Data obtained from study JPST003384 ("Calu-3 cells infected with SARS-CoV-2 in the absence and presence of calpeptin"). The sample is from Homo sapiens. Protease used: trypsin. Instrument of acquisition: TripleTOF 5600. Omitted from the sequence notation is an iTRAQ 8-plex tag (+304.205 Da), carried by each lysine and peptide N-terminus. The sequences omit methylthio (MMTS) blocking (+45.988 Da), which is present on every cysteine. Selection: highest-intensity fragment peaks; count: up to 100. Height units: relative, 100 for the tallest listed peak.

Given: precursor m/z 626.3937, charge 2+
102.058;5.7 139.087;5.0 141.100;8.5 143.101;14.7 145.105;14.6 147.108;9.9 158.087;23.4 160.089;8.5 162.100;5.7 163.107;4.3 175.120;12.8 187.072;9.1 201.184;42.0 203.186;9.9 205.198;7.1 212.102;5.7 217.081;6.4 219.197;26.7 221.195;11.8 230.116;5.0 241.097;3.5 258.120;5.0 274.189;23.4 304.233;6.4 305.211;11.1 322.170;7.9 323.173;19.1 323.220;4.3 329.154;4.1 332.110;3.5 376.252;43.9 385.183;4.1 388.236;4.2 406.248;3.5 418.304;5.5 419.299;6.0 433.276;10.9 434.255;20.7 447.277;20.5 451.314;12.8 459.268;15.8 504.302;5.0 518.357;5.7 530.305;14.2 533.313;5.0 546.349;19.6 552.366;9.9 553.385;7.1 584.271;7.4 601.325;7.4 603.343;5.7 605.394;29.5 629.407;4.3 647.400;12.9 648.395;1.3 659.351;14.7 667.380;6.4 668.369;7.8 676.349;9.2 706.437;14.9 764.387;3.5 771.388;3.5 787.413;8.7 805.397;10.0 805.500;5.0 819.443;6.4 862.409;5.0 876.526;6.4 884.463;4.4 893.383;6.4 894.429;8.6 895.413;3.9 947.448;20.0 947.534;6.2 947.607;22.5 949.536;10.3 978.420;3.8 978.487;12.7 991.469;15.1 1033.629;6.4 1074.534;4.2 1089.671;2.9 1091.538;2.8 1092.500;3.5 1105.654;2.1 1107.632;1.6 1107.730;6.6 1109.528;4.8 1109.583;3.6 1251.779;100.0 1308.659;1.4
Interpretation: AAVTPGK
How sure: 90%
Modifications: only the fixed ones
Formula: C42[13C]14H98N14[15N]2O15
Precursor mass error: -6.3 ppm
Matched intensity: 27%
Cleavages seen: 5 of 6
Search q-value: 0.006
From protein: Nucleolin (NCL, P19338)
Position in protein: 81-87
Precursor neutral mass: 1250.773 Da
Residues the ladder does not order: P5-G6
Peak labels:
ion	m/z
intact tag	305.211
b1	376.252
a2	419.299
y1	451.314
a3	518.357
b3	546.349
y3	605.394
b4	647.400
y4	706.437
y5	805.500
parent	1251.779